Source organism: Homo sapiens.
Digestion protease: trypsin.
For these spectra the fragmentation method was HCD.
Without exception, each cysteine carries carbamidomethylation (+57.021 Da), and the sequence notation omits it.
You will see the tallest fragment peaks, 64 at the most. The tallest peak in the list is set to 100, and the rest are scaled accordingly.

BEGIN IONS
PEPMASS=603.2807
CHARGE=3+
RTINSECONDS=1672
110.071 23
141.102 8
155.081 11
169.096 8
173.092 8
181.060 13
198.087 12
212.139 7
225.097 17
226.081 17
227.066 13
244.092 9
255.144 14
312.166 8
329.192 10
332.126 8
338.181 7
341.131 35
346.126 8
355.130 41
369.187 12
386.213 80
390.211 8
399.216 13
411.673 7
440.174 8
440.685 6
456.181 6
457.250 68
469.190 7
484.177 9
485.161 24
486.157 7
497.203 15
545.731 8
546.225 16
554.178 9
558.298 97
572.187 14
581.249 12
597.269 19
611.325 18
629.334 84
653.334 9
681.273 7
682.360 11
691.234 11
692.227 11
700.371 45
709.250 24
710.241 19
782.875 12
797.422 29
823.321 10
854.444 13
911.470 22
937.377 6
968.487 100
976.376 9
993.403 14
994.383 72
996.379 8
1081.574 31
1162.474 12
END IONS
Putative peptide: QN[Deamidated]SGDSHLGGGPAATAGGPR
Estimated confidence: 98%
Mods: deamidation on N2 | Theoretical neutral mass: 1806.8245 Da | Source protein: Sex comb on midleg-like protein 4 (SCML4, Q8N228) | Taxon: Homo sapiens | Precursor neutral mass: 1806.820 Da
Peak assignments:
- 968.487: y(12)
- 558.298: y(6)
- 629.334: y(7)
- 386.213: y(4)
- 994.383: b(11)-NH3
- 457.250: y(5)
- 700.371: y(8)
- 355.130: b(7)-H2O^2+
- 1081.574: y(13)
- 797.422: y(9)
- 485.161: b(5)-H2O
- 709.250: b(7)-H2O
- 110.071: Imm-H
- 911.470: y(11)
- 710.241: b(7)-NH3
- 611.325: y(7)-H2O
- 225.097: int SH
- 226.081: b(2)-H2O
- 546.225: b(12)-NH3^2+
- 497.203: b(11)-H2O^2+
- 255.144: y(2)-NH3
- 993.403: b(11)-H2O
- 572.187: b(6)-H2O
- 399.216: y(9)^2+
- 854.444: y(10)
- 227.066: b(2)-NH3
- 782.875: y(18)^2+
- 581.249: b(13)-H2O^2+
- 369.187: y(4)-NH3
- 1162.474: b(13)-NH3
- 155.081: int GP
- 682.360: y(8)-H2O
- 823.321: b(8)-NH3
- 329.192: y(3)
- 244.092: b(2)
- 653.334: y(15)^2+
- 312.166: y(3)-NH3
- 545.731: b(12)-H2O^2+
- 141.102: int PA-CO
- 169.096: int PA
- 173.092: int AT
- 390.211: y(9)-H2O^2+
- 411.673: b(8)-H2O^2+
- 338.181: int SHL